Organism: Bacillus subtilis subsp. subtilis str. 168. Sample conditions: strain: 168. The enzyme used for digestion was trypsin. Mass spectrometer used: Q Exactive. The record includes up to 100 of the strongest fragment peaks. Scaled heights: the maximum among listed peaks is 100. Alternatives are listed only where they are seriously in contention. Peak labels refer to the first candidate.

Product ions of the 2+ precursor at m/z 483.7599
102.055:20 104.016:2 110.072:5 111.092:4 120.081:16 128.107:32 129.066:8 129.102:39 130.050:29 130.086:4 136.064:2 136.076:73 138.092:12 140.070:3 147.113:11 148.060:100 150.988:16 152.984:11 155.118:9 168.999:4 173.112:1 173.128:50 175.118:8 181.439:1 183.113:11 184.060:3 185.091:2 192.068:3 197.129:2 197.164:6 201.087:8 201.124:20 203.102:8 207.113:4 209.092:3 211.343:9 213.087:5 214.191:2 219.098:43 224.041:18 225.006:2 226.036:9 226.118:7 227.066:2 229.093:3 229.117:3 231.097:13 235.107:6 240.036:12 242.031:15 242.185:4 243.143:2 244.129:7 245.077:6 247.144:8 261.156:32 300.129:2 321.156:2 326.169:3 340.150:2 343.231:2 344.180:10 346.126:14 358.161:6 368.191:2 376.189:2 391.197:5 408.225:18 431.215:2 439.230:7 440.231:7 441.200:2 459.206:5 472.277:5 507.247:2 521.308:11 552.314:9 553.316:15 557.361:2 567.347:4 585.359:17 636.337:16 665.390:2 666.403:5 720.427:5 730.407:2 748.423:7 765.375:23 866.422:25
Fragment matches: y_1 = 148.060, y_2 = 219.098, b_2 = 242.185, b_3 = 343.231, b_4 = 472.277, b_5 = 585.359, b_6 = 748.423, y_1-H2O = 130.050, y_2-H2O = 201.087, b_5-H2O = 567.347, b_6-H2O = 730.407, a_2 = 214.191, a_5 = 557.361, a_6 = 720.427, internal LTE-H2O = 326.169, internal LTE = 344.180, internal TELY = 507.247, Imm-E = 102.055, Imm-Y = 136.076
Candidates, best first:
* KLTELYAE: 0.99
Modified residues: none | Formula: C44H71N9O15 | Theoretical neutral mass: 965.5070 Da | Organism: Bacillus subtilis | Residues whose order the peaks leave open: K1-L2